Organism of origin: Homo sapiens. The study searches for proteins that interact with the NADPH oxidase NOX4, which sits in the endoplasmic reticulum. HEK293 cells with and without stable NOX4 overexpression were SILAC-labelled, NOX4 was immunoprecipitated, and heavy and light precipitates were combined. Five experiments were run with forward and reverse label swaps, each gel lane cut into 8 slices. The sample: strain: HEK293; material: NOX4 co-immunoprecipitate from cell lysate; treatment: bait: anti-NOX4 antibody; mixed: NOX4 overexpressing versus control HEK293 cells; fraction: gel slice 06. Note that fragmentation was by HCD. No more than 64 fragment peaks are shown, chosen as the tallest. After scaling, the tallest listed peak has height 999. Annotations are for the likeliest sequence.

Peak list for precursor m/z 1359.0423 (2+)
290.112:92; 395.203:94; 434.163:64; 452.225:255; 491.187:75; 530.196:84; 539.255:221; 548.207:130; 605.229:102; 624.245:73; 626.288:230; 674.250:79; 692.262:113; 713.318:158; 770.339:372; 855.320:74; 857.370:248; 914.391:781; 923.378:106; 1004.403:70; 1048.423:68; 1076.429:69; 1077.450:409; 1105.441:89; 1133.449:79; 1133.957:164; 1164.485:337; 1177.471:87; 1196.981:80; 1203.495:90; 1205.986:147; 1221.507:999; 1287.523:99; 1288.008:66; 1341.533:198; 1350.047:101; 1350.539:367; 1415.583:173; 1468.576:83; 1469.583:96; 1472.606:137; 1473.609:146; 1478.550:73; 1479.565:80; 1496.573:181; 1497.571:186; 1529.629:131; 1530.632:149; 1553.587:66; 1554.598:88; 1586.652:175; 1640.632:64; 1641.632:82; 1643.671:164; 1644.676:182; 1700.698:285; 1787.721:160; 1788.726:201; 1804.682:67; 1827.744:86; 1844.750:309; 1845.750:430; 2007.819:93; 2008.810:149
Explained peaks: 539.255 y5 | 626.288 y6 | 914.391 y10 | 1077.450 y11 | 1221.507 y13 | 1133.449 y27²⁺ | 1496.573 b19 | 1640.632 b21 | 1203.495 y13-H2O | 1196.981 y29-NH3²⁺ | 290.112 b3-H2O | 434.163 b5-H2O | 1478.550 b19-H2O | 1468.576 a19 | 1350.047 precursor-H2O²⁺ | 1350.539 precursor-NH3²⁺ | 1133.957 y27²⁺ 13C | 1469.583 a19 13C | 1479.565 b19-H2O 13C | 1497.571 b19 13C | 1641.632 b21 13C
Peptide matches: {"SGYSGHGGGGGGSGYSGGGSGYSSGGSGYSGR": "toss-up, 50%", "SGYSGHGGGGGGSGYSGGGGSYSSGGSGYSGR": "long shot, 5%"}
Precursor neutral mass: 2716.070 Da